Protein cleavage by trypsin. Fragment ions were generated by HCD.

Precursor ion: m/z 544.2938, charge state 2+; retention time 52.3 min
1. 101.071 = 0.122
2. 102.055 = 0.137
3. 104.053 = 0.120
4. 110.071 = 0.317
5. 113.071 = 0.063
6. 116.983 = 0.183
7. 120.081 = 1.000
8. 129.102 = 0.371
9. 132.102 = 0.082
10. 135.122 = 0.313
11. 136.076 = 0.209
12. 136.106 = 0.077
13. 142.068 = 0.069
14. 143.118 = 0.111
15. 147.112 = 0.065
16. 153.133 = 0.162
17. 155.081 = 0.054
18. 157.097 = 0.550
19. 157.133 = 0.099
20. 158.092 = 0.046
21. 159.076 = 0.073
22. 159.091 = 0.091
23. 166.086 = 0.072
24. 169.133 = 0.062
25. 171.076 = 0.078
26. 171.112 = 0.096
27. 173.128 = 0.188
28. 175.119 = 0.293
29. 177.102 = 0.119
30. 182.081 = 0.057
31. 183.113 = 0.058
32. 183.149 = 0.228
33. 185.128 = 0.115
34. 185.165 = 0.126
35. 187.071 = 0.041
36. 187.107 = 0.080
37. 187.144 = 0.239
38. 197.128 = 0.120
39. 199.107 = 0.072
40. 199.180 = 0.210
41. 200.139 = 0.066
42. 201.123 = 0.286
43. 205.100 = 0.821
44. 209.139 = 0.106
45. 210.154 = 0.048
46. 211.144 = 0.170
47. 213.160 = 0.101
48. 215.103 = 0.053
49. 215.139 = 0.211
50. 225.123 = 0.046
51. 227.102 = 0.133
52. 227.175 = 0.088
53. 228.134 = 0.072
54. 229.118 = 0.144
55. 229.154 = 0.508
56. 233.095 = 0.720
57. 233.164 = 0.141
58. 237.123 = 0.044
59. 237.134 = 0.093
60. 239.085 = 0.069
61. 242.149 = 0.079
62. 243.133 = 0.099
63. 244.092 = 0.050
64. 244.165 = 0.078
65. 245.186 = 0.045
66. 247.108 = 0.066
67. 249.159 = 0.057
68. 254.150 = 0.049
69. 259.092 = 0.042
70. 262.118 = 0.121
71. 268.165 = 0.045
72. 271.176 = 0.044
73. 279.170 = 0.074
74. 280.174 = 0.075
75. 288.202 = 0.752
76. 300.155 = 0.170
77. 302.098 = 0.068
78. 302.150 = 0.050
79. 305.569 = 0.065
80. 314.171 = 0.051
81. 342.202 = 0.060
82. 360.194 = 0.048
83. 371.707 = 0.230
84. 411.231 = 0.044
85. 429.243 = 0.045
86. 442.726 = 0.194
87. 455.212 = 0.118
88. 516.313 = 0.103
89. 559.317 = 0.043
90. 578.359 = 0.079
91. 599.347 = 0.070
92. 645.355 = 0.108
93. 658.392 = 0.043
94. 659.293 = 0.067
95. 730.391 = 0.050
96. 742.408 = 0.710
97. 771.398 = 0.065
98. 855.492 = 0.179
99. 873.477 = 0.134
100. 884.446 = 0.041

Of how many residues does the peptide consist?
It contains 9 residues.

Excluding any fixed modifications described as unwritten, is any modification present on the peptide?
No, there is none to report.

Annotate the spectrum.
{"immonium E": 102.055, "immonium M": 104.053, "y1-17": 158.092, "y1": 175.119, "a2": 205.100, "b2": 233.095, "y2-17": 271.176, "y2": 288.202, "int(LDL)": 342.202, "y6^2": 371.707, "int(PELD)": 455.212, "y4": 516.313, "y5": 645.355, "y6": 742.408, "y7": 855.492}

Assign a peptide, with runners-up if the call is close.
{"TMLPELDLR": "99%"}

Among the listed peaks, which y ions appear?
y1, y2, y4, y5, y6 and y7.

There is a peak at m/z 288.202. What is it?
mz=288.202; ion=y2; description=the last 2 residues (LR), charge 1+